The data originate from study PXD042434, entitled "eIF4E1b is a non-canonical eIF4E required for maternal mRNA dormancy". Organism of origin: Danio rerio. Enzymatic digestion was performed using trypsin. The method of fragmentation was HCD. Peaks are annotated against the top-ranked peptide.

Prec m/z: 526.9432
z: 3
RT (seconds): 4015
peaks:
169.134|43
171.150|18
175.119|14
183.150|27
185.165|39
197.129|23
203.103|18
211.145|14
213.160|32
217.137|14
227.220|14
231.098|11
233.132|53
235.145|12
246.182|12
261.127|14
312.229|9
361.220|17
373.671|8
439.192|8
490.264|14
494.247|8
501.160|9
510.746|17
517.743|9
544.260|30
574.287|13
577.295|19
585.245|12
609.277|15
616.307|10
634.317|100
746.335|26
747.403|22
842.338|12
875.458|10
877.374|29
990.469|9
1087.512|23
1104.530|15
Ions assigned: 175.119 is y1 +R; 361.220 is y3 +SV; 490.264 is y4 +E; 577.295 is y5 +S; 634.317 is y6 +G; 747.403 is y7 +L; 875.458 is y9 +GA; 1104.530 is y12 +GGN[+0.9840]; 213.160 is b2 +VI; 312.229 is b3 +V; 616.307 is y6-H2O; 1087.512 is y12-NH3; 544.260 is y12-NH3++; 185.165 is a2
Candidates:
  VIVYGGN[+0.9840]GALGSESVR (0.95)
Modifications: deamidation on N7
Formula: C68H111N19O24
Monoisotopic mass: 1577.8049 Da
Matched intensity: 44%
Bonds covered: 10 of 15
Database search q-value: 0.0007
Protein match: Dihydropteridine reductase (qdprb.2, F1REK5)
Location: 25-40
Taxon: Danio rerio
Order taken from the database: V1-I2, G5-N7, G8-A9, S14-V15